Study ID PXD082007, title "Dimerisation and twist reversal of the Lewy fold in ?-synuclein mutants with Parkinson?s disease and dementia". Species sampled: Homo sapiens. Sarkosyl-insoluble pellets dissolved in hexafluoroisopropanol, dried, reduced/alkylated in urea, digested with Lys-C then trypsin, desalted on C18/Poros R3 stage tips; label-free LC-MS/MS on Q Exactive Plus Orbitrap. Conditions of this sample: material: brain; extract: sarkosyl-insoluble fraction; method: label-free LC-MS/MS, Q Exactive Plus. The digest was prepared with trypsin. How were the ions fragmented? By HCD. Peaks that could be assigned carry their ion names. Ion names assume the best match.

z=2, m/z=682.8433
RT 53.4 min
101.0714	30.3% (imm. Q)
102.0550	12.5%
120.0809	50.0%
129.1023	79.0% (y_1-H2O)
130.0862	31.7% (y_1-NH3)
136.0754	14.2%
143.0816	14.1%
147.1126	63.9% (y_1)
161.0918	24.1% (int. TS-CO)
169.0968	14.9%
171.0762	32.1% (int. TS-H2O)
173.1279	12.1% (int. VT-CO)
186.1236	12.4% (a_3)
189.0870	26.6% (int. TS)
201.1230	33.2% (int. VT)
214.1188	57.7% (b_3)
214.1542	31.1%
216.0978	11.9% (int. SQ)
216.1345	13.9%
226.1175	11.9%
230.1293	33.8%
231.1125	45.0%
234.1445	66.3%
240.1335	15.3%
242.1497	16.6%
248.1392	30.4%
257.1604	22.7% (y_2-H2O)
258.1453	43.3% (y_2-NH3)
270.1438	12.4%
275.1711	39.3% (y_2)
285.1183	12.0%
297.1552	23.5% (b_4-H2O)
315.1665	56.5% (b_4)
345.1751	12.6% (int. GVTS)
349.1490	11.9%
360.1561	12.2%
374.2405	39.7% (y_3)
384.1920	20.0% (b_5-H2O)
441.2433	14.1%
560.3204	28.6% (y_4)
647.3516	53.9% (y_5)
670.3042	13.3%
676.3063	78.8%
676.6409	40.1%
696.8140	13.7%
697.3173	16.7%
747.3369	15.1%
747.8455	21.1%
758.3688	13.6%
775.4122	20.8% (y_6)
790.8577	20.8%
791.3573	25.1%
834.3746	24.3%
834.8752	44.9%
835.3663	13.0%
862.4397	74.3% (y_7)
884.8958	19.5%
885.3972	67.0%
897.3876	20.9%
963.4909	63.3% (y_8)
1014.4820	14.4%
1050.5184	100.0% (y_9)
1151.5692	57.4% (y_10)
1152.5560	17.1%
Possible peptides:
* GGVTSTSQSWVQK: high, 99%
Modified residues: none | Formula: C58H93N17O21 | Monoisotopic mass: 1363.6732 Da | Error: -0.8 ppm | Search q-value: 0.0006 | Protein: Band 4.1-like protein 3 (EPB41L3, Q9Y2J2) | Precursor neutral mass: 1363.672 Da | Termini: one end was not made by the enzyme | Residues whose order the peaks leave open: G1-V3